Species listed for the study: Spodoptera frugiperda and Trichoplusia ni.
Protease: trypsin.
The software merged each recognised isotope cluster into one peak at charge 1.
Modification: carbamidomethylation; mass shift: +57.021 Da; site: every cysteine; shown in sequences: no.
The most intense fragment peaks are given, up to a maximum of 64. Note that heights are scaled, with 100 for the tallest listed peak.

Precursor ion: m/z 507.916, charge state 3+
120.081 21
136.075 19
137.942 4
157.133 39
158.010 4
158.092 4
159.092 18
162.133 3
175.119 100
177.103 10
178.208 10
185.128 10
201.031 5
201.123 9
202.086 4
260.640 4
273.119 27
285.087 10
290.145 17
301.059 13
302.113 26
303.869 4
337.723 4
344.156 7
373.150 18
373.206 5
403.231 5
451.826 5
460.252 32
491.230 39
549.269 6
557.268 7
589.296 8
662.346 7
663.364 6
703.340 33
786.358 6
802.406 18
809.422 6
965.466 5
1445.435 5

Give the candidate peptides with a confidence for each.
AIWDAYVNEGLDR [0.99]

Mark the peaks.
136.075 (imm(Y)), 157.133 (a2), 158.092 (y1-NH3), 159.092 (imm(W)), 175.119 (y1), 185.128 (b2), 273.119 (y2-NH3), 290.145 (y2), 302.113 (internal WD), 373.150 (internal WDA), 403.231 (y3), 460.252 (y4), 557.268 (b5), 589.296 (y5), 703.340 (y6), 802.406 (y7), 965.466 (y8)